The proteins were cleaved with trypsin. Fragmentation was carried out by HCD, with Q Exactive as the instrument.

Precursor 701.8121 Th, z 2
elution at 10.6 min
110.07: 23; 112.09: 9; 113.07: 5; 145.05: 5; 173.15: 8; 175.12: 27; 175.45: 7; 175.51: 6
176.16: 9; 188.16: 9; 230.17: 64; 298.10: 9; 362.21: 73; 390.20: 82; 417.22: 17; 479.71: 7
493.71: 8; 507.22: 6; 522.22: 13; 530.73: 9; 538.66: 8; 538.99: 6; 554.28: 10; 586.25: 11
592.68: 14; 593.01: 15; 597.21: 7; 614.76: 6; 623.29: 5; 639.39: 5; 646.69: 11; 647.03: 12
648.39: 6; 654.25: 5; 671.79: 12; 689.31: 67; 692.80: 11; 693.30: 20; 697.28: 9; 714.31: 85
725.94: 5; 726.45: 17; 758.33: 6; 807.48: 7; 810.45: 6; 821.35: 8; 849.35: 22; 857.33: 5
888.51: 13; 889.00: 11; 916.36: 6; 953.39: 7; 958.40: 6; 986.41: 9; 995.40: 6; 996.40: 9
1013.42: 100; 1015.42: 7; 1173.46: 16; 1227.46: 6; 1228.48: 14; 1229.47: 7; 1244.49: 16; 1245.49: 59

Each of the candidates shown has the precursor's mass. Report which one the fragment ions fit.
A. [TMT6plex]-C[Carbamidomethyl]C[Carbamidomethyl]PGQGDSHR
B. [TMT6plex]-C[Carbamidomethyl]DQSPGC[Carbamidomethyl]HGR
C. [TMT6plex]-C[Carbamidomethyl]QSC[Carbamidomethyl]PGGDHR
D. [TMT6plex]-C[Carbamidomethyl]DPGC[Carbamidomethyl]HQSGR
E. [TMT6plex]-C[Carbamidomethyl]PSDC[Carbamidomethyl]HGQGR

Candidate E: [TMT6plex]-C[Carbamidomethyl]PSDC[Carbamidomethyl]HGQGR. Looking at matched b and y ions, we get 6 for A, 7 for B, 6 for C, 7 for D and 14 for E.

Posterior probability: 99%
Interpreted peaks:
1013.42 y9
714.31 y6
390.20 b1
362.21 a1
689.31 b4
230.17 whole tag
175.12 y1
110.07 imm. H
849.35 b5
693.30 p-NH3++
417.22 y4
522.22 b7++
586.25 b8++
692.80 p-H2O++
554.28 y5
986.41 b6
996.40 y9-NH3
298.10 int(C[Carbamidomethyl]H)
112.09 imm. R-NH3
697.28 y6-NH3
821.35 a5
493.71 b6++
597.21 int(PSDC[Carbamidomethyl]H)
507.22 y9++
614.76 b9++